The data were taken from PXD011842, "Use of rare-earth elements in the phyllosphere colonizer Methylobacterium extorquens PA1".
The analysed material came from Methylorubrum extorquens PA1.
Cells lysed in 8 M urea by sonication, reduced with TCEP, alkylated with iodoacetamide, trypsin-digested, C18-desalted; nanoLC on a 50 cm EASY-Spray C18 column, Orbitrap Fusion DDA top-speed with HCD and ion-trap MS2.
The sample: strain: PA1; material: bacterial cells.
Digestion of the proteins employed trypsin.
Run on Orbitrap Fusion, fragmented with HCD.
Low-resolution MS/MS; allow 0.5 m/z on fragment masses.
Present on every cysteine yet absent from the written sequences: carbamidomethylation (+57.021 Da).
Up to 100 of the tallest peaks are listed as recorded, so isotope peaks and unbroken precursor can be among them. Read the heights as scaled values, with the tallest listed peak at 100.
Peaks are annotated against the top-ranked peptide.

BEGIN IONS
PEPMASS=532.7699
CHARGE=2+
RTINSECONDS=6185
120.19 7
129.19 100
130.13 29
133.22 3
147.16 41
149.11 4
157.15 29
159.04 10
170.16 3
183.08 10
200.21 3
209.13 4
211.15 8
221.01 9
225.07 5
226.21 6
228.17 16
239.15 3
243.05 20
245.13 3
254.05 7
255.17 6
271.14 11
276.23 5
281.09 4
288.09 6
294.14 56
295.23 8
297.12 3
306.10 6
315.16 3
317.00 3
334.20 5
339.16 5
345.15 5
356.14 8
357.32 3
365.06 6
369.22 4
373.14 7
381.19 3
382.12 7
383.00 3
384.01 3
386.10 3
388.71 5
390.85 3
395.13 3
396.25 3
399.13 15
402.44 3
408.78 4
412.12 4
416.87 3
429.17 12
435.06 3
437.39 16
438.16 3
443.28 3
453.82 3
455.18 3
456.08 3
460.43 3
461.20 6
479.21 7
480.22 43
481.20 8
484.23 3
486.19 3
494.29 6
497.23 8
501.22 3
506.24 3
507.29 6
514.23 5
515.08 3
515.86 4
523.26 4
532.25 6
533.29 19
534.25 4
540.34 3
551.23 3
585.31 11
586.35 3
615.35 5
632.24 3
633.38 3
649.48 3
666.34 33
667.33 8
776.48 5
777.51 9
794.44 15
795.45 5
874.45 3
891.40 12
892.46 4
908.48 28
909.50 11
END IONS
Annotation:
120.19: immonium F
129.19: a1+
147.16: y1+
157.15: b1+
159.04: immonium W
243.05: a2+
254.05: b2-NH3+
271.14: b2+
276.23: y2-H2O+
294.14: y2+
381.19: b3-H2O+
382.12: b3-NH3+
399.13: b3+
480.22: y3+
481.20: y3+ M+1
585.31: b4+
586.35: b4+ M+1
666.34: y4+
667.33: y4+ M+1
794.44: y5+
795.45: y5+ M+1
891.40: y6-NH3+
892.46: y6-NH3+ M+1
908.48: y6+
909.50: y6+ M+1
Suggested sequence: (carb)-LNQWWFK 85%
Chemical formula: C53H69N13O11 | Theoretical neutral mass: 1063.5240 Da | Precursor mass error: +1.2 ppm | Intensity explained: 55% | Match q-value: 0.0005 | Residues the ladder does not order: none